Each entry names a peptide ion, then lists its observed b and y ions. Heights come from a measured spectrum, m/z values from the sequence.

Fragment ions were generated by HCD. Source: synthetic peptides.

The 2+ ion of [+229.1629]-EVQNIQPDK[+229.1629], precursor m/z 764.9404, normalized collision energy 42
[359.213, 0.990] [b1]
[376.276, 1.000] [y1]
[458.281, 0.380] [b2]
[491.303, 0.090] [y2]
[586.340, 0.450] [b3]
[588.355, 0.850] [y3]
[700.383, 0.760] [b4]
[716.414, 0.090] [y4]
[813.467, 0.240] [b5]
[829.498, 0.060] [y5]
[941.525, 0.160] [b6]
[943.541, 0.040] [y6]
[1071.600, 0.040] [y7]

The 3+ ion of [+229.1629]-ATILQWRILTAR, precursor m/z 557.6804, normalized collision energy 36
[175.119, 0.947] [y1]
[246.156, 0.105] [y2]
[301.207, 0.158] [b1]
[347.204, 0.211] [y3]
[402.255, 0.368] [b2]
[458.280, 0.105] [y7^2+]
[460.288, 0.368] [y4]
[515.339, 1.000] [b3]
[549.835, 0.368] [b7^2+]
[573.372, 0.631] [y5]
[578.851, 0.053] [y9^2+]
[606.377, 0.211] [b8^2+]
[628.423, 0.684] [b4]
[635.393, 0.105] [y10^2+]
[662.919, 0.263] [b9^2+]
[685.917, 0.263] [y11^2+]
[713.443, 0.631] [b10^2+]
[748.961, 0.474] [b11^2+]
[756.482, 0.474] [b5]
[942.561, 0.053] [b6]

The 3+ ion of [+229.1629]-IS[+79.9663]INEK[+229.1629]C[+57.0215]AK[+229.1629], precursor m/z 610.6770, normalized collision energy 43
[343.254, 1.000] [b1]
[376.276, 0.760] [y1]
[447.313, 0.460] [y2]
[482.804, 0.290] [y4^2+]
[510.253, 0.020] [b2]
[547.326, 0.120] [y5^2+]
[604.347, 0.190] [y6^2+]
[607.344, 0.510] [y3]
[660.889, 0.140] [y7^2+]
[692.359, 0.020] [b7^2+]
[964.601, 0.040] [y4]
[1093.644, 0.020] [y5]
[1207.687, 0.050] [y6]

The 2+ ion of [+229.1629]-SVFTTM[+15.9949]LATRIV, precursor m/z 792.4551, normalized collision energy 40
[231.170, 0.220] [y2]
[317.202, 1.000] [b1]
[387.271, 0.270] [y3]
[416.271, 0.660] [b2]
[488.319, 0.120] [y4]
[559.356, 0.100] [y5]
[563.339, 0.490] [b3]
[664.387, 0.320] [b4]
[672.440, 0.150] [y6]
[677.374, 0.040] [b10^2+]
[765.434, 0.360] [b5]
[912.470, 0.120] [b6]

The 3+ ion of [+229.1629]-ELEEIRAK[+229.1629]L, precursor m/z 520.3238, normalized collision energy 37
[132.102, 0.020] [y1]
[358.753, 0.130] [y4^2+]
[359.213, 0.100] [b1]
[415.295, 1.000] [y5^2+]
[472.297, 0.100] [b2]
[479.816, 0.110] [y6^2+]
[489.360, 0.110] [y2]
[500.287, 0.070] [b6^2+]
[544.337, 0.030] [y7^2+]
[560.397, 0.200] [y3]
[600.879, 0.120] [y8^2+]
[601.339, 0.260] [b3]
[730.382, 0.470] [b4]
[843.466, 0.030] [b5]

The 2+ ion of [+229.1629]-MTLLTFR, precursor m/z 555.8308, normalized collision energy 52
[175.119, 0.810] [y1]
[322.187, 0.150] [y2]
[361.211, 0.530] [b1]
[423.235, 0.070] [y3]
[462.258, 1.000] [b2]
[536.319, 0.040] [y4]
[575.342, 0.560] [b3]
[649.403, 0.040] [y5]
[688.427, 0.110] [b4]
[750.451, 0.030] [y6]

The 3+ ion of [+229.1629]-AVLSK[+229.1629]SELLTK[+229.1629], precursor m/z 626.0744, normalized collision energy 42
[301.207, 1.000] [b1]
[376.276, 0.650] [y1]
[400.276, 0.910] [b2]
[477.323, 0.720] [y2]
[479.328, 0.150] [b5^2+]
[513.360, 0.480] [b3]
[522.845, 0.140] [b6^2+]
[587.366, 0.810] [b7^2+]
[590.407, 0.450] [y3]
[600.392, 0.250] [b4]
[638.916, 0.060] [y7^2+]
[643.908, 0.510] [b8^2+]
[682.432, 0.250] [y8^2+]
[700.450, 0.240] [b9^2+]
[703.492, 0.370] [y4]
[738.974, 0.250] [y9^2+]
[750.974, 0.090] [b10^2+]
[788.508, 0.240] [y10^2+]
[832.534, 0.140] [y5]
[919.566, 0.350] [y6]
[1173.724, 0.070] [b7]
[1399.892, 0.040] [b9]

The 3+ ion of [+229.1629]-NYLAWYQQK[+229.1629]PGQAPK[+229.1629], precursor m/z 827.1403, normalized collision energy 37
[344.213, 0.050] [b1]
[376.276, 0.060] [y1]
[473.328, 0.170] [y2]
[507.276, 0.070] [b2]
[544.366, 0.040] [y3]
[592.382, 0.030] [y7^2+]
[620.361, 0.070] [b3]
[691.398, 0.090] [b4]
[729.446, 0.020] [y5]
[801.972, 0.010] [y10^2+]
[826.498, 0.300] [y6]
[827.461, 1.000] [b9^2+]
[877.477, 0.050] [b5]
[895.012, 0.020] [y11^2+]
[968.528, 0.020] [b12^2+]
[1004.046, 0.010] [b13^2+]
[1040.540, 0.030] [b6]
[1168.599, 0.040] [b7]
[1296.657, 0.020] [b8]

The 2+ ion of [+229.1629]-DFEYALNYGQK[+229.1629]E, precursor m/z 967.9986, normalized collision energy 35
[345.197, 0.200] [b1]
[492.266, 0.080] [b2]
[505.318, 0.090] [y2]
[621.308, 0.240] [b3]
[633.377, 0.040] [y3]
[690.398, 0.140] [y4]
[784.371, 0.160] [b4]
[853.462, 0.110] [y5]
[855.409, 0.210] [b5]
[894.472, 0.030] [b11^2+]
[967.505, 0.120] [y6]
[968.493, 1.000] [b6]
[1080.589, 0.070] [y7]
[1082.536, 0.110] [b7]
[1151.626, 0.070] [y8]
[1245.599, 0.040] [b8]
[1302.620, 0.020] [b9]
[1314.689, 0.050] [y9]
[1430.679, 0.020] [b10]
[1443.732, 0.020] [y10]
[1590.800, 0.020] [y11]